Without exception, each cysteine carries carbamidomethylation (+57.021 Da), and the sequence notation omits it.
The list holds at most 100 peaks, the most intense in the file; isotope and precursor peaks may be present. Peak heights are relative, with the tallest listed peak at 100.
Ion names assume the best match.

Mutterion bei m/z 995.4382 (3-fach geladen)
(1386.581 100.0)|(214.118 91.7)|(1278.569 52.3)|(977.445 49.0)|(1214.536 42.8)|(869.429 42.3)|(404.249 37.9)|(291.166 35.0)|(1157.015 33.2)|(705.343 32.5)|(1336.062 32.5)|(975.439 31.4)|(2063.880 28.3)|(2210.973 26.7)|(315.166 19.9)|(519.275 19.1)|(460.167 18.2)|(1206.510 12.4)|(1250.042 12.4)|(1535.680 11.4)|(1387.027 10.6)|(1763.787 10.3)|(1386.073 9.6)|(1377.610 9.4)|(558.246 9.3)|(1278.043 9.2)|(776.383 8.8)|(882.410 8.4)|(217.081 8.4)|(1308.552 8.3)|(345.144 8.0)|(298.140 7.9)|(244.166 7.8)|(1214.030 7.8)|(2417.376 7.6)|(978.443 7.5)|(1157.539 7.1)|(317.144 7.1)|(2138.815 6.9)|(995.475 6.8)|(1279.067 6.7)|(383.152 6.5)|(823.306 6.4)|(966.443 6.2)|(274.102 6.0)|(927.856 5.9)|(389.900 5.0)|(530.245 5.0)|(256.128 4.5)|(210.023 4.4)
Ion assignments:
- 291.166: y3+
- 404.249: y4+
- 519.275: y5+
- 705.343: y7+
- 776.383: y8+
- 977.445: y10+
- 1206.510: y13+
- 2063.880: y21+
- 2210.973: y22+
- 1214.030: y24++
- 1278.043: y26++
- 1386.073: y28++
- 214.118: b2+
- 315.166: b3+
- 558.246: b6+
- 966.443: y20-NH3++
- 1377.610: y28-NH3++
- 298.140: b3-NH3+
- 217.081: int(TD)
- 274.102: int(TDG)
- 978.443: y10+ 13C
Putative peptide: NVTDGADTFDADLDRATGGDNSAGEDLSGK
Confidence: 90%
PTMs: none
Formula: C119H186N36O54
Calculated mass: 2983.2915 Da
Explained intensity: 46%
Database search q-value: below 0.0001
Protein's organism: Sordaria macrospora
Neutral mass: 2983.293 Da
Residues whose order the peaks leave open: N1-V2, G5-A6, D7-T8, D10-T17, G18-D20, N21-S22, G24-E25, S28-K30

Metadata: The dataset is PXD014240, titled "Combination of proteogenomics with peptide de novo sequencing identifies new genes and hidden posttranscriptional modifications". Sampled organism(s): Sordaria macrospora. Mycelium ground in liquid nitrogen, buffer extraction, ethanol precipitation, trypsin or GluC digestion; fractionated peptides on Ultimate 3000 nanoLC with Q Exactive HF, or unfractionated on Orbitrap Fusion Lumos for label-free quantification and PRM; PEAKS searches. Recorded for this sample: strain: R19027 (wild type); genotype: wild type; genome: PRJNA391581; material: mycelium; time: 7 days; medium: BMM liquid medium; method: trypsin digestion, pH 8. Enzymatic digestion was performed using trypsin.